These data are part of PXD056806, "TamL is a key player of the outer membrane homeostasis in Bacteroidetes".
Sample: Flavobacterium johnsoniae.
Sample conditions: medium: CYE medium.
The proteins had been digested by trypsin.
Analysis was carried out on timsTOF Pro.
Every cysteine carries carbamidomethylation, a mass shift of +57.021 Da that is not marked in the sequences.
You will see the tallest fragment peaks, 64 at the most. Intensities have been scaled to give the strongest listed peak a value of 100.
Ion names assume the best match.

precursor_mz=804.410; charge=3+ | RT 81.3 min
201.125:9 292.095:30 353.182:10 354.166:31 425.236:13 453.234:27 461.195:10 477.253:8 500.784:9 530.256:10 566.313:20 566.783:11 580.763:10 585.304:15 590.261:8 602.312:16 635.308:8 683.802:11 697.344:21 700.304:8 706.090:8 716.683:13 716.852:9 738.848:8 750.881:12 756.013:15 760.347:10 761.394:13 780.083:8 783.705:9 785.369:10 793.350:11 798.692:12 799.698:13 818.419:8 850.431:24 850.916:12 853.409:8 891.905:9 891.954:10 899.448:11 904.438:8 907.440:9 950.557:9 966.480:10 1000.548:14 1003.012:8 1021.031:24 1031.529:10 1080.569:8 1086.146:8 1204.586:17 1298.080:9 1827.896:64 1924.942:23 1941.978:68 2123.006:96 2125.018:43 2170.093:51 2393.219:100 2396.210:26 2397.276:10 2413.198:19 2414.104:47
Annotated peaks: 477.253 is y4; 1000.548 is y9; 500.784 is y9(2+); 850.431 is y15(2+); 1941.978 is y17 +LE; 1021.031 is y18(2+) +V; 2170.093 is y19 +E; 1924.942 is y17-17; 353.182 is b3-18; 354.166 is b3-17; 453.234 is b4-17; 566.313 is b5-17; 566.783 is b10-18(2+); 697.344 is b12-18(2+); 853.409 is b15-17(2+)
Best hit: QLEVLEEATHFNPVDLVCGIK
Assignment confidence: high
Mods: only the fixed ones
Formula: C107H171N27O34S
Calculated monoisotopic mass: 2410.2202 Da
Backbone bonds with an ion: 6 of 20
Residues the ladder does not order: Q1-L2, L5-E6, E7-N12, P13-V17, C18-K21